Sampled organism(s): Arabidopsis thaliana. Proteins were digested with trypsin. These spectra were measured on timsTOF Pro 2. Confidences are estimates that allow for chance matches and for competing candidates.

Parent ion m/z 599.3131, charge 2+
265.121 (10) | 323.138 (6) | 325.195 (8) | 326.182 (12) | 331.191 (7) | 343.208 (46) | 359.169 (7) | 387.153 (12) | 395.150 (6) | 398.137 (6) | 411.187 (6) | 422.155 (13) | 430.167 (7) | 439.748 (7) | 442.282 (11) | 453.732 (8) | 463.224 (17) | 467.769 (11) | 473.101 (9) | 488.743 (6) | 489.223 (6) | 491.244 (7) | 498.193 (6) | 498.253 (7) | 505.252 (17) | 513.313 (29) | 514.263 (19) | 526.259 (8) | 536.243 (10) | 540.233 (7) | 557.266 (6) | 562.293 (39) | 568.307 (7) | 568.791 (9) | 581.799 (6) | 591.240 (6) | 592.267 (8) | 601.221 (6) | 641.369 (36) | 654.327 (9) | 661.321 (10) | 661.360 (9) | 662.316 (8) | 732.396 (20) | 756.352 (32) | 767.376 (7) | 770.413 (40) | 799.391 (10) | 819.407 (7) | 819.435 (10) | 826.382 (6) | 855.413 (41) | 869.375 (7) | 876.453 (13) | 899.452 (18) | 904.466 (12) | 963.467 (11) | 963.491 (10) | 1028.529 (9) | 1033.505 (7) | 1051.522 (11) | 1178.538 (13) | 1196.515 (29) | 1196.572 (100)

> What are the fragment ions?
y3 343.208
b8 855.413
y7 770.413
y10-NH3++ 562.293
y6 641.369
b7 756.352
y5 513.313
y9++ 514.263
y8 899.452
y9-H2O++ 505.252
QEE internal 387.153
y3-NH3 326.182
y4 442.282
y3-H2O 325.195
b5-NH3 540.233
b5 557.266
b4-NH3 411.187

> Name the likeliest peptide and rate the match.
GIQEEQAVPAR - 99%